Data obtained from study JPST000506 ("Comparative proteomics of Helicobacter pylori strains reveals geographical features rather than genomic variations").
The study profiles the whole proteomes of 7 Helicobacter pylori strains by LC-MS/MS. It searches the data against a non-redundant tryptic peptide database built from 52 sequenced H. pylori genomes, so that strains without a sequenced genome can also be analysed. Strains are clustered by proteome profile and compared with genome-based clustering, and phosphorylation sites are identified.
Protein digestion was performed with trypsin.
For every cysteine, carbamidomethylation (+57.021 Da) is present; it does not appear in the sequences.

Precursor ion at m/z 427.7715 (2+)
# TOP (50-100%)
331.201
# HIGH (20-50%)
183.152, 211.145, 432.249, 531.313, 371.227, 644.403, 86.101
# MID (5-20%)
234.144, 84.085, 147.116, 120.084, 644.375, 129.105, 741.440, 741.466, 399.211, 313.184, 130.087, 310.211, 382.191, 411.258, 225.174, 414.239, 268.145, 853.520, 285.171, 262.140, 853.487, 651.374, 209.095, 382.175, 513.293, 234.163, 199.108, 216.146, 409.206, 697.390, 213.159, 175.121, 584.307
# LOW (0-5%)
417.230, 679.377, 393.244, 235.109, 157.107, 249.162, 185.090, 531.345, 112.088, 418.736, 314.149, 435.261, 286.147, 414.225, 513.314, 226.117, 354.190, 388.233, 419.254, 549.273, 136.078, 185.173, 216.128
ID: LPLVTPSK
How sure: confident
Alternatives: none
Monoisotopic mass: 853.5273 Da; Precursor mass error: +1.3 ppm; Share of listed intensity explained: 56%; Bonds covered: 6 of 7; Source protein: 4-hydroxy-tetrahydrodipicolinate synthase (dapA, A0AAE7ANC8); Position in protein: 276-283; Taxon: Helicobacter pylori; Measured neutral mass: 853.528 Da
Labelled peaks:
331.201  y3+
183.152  a2+
211.145  b2+
432.249  y4+
531.313  y5+
371.227  y7++
644.403  y6+
234.144  y2+
741.440  y7+
313.184  y3-H2O+
130.087  y1-NH3+
310.211  internal PLV
411.258  internal PLVT
414.239  y4-H2O+
513.293  y5-H2O+
199.108  internal TP
213.159  internal LV
419.254  prec-NH3++